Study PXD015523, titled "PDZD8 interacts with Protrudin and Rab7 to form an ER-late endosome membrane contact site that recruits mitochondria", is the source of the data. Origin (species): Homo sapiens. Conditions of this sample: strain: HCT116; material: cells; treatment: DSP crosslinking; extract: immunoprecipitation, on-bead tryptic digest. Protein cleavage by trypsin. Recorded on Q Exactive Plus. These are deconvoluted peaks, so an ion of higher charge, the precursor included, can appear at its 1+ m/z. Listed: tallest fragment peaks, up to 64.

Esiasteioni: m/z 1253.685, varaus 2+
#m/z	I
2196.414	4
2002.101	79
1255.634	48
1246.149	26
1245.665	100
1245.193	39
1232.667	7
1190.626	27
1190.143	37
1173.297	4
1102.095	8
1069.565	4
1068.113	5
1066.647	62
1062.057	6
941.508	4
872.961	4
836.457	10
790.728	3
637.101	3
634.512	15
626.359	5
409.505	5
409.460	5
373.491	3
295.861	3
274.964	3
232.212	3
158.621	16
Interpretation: NLRLEGQETLLGLPPRVDAEASK [possible, 60%]
Assigned peaks:
626.359  b5
1062.057  y20++
1069.565  y10
1245.193  parent-NH3++
2002.101  b18